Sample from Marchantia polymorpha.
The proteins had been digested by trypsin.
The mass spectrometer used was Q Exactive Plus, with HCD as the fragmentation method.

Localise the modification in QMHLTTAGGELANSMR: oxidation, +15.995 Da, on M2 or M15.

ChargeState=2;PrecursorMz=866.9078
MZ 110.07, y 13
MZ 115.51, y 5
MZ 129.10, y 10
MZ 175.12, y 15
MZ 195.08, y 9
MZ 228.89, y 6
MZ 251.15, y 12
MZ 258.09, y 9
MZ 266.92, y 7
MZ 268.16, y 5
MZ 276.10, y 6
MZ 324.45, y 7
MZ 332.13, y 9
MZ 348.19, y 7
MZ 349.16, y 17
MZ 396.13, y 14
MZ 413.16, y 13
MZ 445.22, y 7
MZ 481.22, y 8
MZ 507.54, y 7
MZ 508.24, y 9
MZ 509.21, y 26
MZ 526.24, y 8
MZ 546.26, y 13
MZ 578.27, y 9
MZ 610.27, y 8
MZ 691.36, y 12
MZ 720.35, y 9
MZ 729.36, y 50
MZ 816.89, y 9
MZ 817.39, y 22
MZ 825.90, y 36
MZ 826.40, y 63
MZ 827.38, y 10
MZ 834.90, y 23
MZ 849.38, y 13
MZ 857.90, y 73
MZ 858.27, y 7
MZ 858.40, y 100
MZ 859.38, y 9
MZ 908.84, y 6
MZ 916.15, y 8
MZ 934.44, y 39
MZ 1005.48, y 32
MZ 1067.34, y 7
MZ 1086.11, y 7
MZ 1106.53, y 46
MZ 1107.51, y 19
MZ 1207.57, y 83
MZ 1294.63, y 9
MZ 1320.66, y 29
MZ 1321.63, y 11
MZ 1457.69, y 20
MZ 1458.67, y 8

A modification at M2 accounts for y14++ at 729.36, y11 at 1106.53 and y12 at 1207.57, whereas one at M15 does not. Site = M2; peptide = QM(ox)HLTTAGGELANSMR.

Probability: 0.99
Peaks accounted for: 858.40 [prec-NH3++]; 1207.57 [y12]; 857.90 [prec-H2O++]; 729.36 [y14++]; 1106.53 [y11]; 934.44 [y9]; 1005.48 [y10]; 1320.66 [y13]; 509.21 [b4-NH3]; 349.16 [b3-CH4SO]; 175.12 [y1]; 396.13 [b3-NH3]; 110.07 [Imm-H]; 413.16 [b3]; 251.15 [internal HL]; 691.36 [y6]; 508.24 [b4-H2O]; 720.35 [y14-H2O++]; 258.09 [b2-H2O]; 578.27 [y5]; 526.24 [b4]; 610.27 [b5-NH3]; 276.10 [b2]